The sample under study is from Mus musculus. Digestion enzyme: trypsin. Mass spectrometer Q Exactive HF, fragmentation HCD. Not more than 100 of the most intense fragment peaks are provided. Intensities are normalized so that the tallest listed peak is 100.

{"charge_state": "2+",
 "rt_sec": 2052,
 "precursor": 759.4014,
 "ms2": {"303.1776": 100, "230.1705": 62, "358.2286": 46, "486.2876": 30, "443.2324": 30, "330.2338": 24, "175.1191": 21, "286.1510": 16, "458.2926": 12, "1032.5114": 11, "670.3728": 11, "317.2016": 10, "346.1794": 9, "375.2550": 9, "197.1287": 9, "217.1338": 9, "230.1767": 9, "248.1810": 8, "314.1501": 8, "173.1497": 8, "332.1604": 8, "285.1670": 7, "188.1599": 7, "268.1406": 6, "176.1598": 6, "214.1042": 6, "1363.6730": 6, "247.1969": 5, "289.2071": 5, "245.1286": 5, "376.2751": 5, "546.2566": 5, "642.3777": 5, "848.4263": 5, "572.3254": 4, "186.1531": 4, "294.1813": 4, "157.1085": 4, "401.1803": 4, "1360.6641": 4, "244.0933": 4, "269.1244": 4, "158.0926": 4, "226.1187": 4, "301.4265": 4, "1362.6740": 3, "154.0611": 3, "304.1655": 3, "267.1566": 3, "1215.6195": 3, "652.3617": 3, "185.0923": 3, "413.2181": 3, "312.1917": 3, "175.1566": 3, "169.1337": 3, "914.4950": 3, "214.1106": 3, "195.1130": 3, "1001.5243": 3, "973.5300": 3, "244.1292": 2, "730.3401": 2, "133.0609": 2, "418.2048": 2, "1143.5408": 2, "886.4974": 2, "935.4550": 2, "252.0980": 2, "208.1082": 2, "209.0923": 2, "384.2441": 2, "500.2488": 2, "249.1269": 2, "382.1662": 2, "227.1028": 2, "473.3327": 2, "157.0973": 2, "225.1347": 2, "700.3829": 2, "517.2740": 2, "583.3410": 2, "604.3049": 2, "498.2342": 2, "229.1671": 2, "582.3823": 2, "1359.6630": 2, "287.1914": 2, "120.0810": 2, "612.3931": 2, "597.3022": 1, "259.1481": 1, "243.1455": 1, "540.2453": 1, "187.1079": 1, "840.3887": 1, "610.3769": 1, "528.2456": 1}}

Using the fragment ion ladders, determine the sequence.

The 2+ precursor ion, m/z 759.4014, has neutral mass 1516.788 Da.

Starting from water plus a proton (19.018), the y series reads from the C-terminus:
y1 175.1191: +156.1013 = R
y2 303.1776: +128.0585 = Q
y3 418.2048: +115.0272 = D
y4 517.2740: +99.0692 = V
y5 604.3049: +87.0309 = S
y7 848.4263: +244.1214 = possibly F + P, or L/I + M (order not shown)
y8 935.4550: +87.0287 = S
y9 1032.5114: +97.0564 = P
Difference between MH+ and the last y ion: 485.28 = a gap consistent with Q + Q, after taking off the terminal +229.16

b-ion ladder, read starting at the N-terminus, from a single proton (1.007):
b1 358.2286: +357.2213 = Q with the terminal +229.16
b2 486.2876: +128.0590 = Q
b3 583.3410: +97.0534 = P
b4 670.3728: +87.0318 = S
b6 914.4950: +244.1222 = possibly F + P, or L/I + M (order not shown)
b7 1001.5243: +87.0293 = S
b9 1215.6195: +214.0952 = possibly D + V (order not shown)
Last b -> MH+ - H2O (whole peptide): 284.17 = possibly Q + R (order not shown)

What the steps support is [TMT6plex]-QQPS{244.1222}SVDQR; they leave the rest open.

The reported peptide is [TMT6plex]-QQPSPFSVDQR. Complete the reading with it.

244.1222: PF, 244.121 by calculation
Whole peptide: calculated 1516.784 Da, measured 1516.788.

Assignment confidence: almost certain, 99%
Assignments: y1 175.1191 | y2 303.1776 | y3 418.2048 | y4 517.2740 | y5 604.3049 | y7 848.4263 | y8 935.4550 | y9 1032.5114 | b1 358.2286 | b2 486.2876 | b3 583.3410 | b4 670.3728 | b6 914.4950 | b7 1001.5243 | b9 1215.6195 | y1-H2O 157.1085 | y1-NH3 158.0926 | y2-H2O 285.1670 | y2-NH3 286.1510 | y3-NH3 401.1803 | y4-NH3 500.2488 | y10-NH3 1143.5408 | b4-H2O 652.3617 | a1 330.2338 | a2 458.2926 | a4 642.3777 | a6 886.4974 | a7 973.5300 | PS-CO internal 157.0973 | PS internal 185.0923 | SV internal 187.1079 | PF-CO internal 217.1338 | QP internal 226.1187 | DQ internal 244.0933 | PF internal 245.1286 | SPF-H2O internal 314.1501 | SPF internal 332.1604 | PFSVD internal 546.2566 | immonium F 120.0810 | cleaved tag 230.1705